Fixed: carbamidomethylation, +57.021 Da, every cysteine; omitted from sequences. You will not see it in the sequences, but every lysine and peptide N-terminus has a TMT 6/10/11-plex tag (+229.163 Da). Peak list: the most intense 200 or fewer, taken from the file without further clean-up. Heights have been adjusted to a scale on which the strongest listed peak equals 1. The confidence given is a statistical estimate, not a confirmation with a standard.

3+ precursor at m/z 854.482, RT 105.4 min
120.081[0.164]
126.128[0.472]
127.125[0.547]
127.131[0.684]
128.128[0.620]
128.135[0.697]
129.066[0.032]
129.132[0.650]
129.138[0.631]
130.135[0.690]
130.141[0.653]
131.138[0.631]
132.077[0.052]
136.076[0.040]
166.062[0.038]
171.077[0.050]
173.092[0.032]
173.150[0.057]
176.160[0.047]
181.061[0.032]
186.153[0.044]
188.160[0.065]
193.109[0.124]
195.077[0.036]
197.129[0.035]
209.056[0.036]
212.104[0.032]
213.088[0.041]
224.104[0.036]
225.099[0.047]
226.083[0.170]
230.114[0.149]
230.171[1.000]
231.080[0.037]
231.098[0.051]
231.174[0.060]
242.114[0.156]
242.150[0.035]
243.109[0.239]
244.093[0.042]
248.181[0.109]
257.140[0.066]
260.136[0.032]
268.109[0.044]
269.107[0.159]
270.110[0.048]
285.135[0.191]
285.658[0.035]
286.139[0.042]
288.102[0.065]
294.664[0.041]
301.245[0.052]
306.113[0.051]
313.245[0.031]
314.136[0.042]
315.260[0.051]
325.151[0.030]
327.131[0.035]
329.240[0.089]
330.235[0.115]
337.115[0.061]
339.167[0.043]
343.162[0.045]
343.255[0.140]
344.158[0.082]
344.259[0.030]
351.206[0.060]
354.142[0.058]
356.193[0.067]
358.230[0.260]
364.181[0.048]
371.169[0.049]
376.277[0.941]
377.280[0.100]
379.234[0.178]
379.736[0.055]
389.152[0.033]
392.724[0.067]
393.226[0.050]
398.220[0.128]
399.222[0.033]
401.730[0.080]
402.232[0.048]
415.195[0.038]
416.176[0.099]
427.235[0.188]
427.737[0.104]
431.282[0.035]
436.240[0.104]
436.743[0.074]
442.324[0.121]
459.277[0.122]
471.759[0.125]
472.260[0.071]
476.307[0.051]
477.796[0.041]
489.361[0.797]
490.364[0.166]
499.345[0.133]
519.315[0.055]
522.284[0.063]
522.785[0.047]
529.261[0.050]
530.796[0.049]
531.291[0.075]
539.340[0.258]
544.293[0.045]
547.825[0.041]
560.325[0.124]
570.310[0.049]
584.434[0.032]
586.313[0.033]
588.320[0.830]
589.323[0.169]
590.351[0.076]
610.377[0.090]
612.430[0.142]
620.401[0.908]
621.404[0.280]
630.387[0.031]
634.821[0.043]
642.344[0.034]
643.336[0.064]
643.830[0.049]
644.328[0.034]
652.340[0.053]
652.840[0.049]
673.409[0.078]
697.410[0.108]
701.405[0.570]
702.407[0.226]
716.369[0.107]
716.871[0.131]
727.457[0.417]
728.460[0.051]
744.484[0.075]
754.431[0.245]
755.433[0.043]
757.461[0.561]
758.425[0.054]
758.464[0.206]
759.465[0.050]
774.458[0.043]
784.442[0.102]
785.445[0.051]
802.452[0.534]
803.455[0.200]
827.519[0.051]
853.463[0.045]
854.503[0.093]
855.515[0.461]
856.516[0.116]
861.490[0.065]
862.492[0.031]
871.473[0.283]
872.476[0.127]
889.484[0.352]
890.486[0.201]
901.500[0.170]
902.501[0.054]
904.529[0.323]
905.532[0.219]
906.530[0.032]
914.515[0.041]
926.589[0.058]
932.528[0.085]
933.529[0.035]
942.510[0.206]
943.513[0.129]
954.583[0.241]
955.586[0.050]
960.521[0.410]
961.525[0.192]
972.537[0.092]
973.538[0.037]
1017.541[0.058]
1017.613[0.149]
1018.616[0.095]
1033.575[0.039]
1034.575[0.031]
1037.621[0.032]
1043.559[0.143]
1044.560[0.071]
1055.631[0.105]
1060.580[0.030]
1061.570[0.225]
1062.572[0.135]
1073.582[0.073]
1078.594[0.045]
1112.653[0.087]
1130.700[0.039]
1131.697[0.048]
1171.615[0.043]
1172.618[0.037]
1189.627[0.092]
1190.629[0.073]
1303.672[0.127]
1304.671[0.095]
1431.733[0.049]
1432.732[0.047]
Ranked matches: {"QTEITSATQNQLLFHMLK": "99%"}
Modifications: only the fixed ones
Molecular formula: C108[13C]8H191N27[15N]2O33S
Calculated monoisotopic mass: 2560.4089 Da
Share of listed intensity explained: 72%
Order not fixed by the main ion series: none
Peak assignments:
  120.081 immonium F
  126.128 reporter ion
  127.125 reporter ion
  127.131 reporter ion
  128.128 reporter ion
  128.135 reporter ion
  129.132 reporter ion
  129.138 reporter ion
  130.135 reporter ion
  130.141 reporter ion
  131.138 reporter ion
  173.092 internal AT
  212.104 internal TQ-H2O
  213.088 internal TE-H2O
  230.114 internal TQ
  230.171 tag ion
  231.098 internal TE
  231.174 tag ion isotope
  242.150 internal QL
  243.109 internal QN
  257.140 internal FH-CO
  269.107 internal HM
  270.110 internal HM isotope
  285.135 internal FH
  286.139 internal FH isotope
  330.235 a1
  344.158 internal TQN
  356.193 internal NQL
  358.230 b1
  371.169 internal QNQ
  376.277 y1
  377.280 y1 isotope
  379.234 y4(2+)
  379.736 y4(2+) isotope
  398.220 internal LFH
  399.222 internal LFH isotope
  415.195 internal ATQN
  416.176 internal FHM
  431.282 a2
  459.277 b2
  489.361 y2
  490.364 y2 isotope
  529.261 internal LFHM
  560.325 a3
  570.310 b3-H2O
  588.320 b3
  589.323 b3 isotope
  620.401 y3
  621.404 y3 isotope
  673.409 a4
  701.405 b4
  702.407 b4 isotope
  757.461 y4
  758.464 y4 isotope
  759.465 y4 2nd isotope
  774.458 a5
  784.442 b5-H2O
  785.445 b5-H2O isotope
  802.452 b5
  803.455 b5 isotope
  861.490 a6
  862.492 a6 isotope
  871.473 b6-H2O
  872.476 b6-H2O isotope
  889.484 b6
  890.486 b6 isotope
  904.529 y5
  905.532 y5 isotope
  906.530 y5 2nd isotope
  932.528 a7
  933.529 a7 isotope
  942.510 b7-H2O
  943.513 b7-H2O isotope
  960.521 b7
  961.525 b7 isotope
  1017.613 y6
  1018.616 y6 isotope
  1033.575 a8
  1034.575 a8 isotope
  1043.559 b8-H2O
  1044.560 b8-H2O isotope
  1061.570 b8
  1062.572 b8 isotope
  1130.700 y7
  1131.697 y7 isotope
  1171.615 b9-H2O
  1172.618 b9-H2O isotope
  1189.627 b9
  1190.629 b9 isotope
  1303.672 b10
  1304.671 b10 isotope
  1431.733 b11
  1432.732 b11 isotope
Probably mixed in: IVGLDQVTGM[+15.9949]TETAFGSAYK (3+), giving b2 442.324, b3 499.345, y2 539.340, y3 610.377, b4 612.430, y4 697.410, b5 727.457, y5 754.431, b6 855.515, y6 901.500, b7 954.583, y7 972.537, b8 1055.631, y8 1073.582, b9 1112.653

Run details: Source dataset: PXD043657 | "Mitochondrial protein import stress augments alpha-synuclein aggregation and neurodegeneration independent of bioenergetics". Species sampled: Mus musculus. Experimental condition: material: spinal cord, Triton X-100 insoluble fraction; extract: 0.5% Triton X-100 insoluble fraction. Enzyme used for proteolysis: trypsin. The spectra were recorded on Orbitrap Fusion Lumos.